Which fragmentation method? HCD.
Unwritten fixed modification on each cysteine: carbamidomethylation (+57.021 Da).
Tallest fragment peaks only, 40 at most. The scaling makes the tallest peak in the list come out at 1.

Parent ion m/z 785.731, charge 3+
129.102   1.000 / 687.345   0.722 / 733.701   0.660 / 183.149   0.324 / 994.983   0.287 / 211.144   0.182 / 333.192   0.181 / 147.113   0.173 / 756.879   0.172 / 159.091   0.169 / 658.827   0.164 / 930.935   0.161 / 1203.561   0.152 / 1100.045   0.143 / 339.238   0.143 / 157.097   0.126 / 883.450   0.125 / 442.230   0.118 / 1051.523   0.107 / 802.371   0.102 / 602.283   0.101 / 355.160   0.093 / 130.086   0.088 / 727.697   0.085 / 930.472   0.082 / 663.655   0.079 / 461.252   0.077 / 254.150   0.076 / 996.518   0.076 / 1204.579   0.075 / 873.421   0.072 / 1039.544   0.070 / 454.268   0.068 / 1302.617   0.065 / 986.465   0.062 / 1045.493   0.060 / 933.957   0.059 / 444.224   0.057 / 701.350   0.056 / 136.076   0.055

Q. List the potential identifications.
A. GVPLKDLNSDIGTDKDPEQWK [confident]

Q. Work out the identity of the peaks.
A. 129.102 a2; 130.086 y1-NH3; 147.113 y1; 157.097 b2; 159.091 imm. W; 183.149 int PL-CO; 211.144 int PL; 254.150 b3; 333.192 y2; 339.238 int PLK; 355.160 int PEQ; 444.224 y3-NH3; 454.268 int PLKD; 461.252 y3; 602.283 y10++; 658.827 y11++; 687.345 y5; 701.350 y18+++; 733.701 y19+++; 802.371 y6; 873.421 y15++; 883.450 b17++; 930.472 y7; 930.935 y16++; 986.465 y17-NH3++; 994.983 y17++; 1039.544 b10; 1045.493 y8; 1051.523 y18++; 1100.045 y19++; 1203.561 y10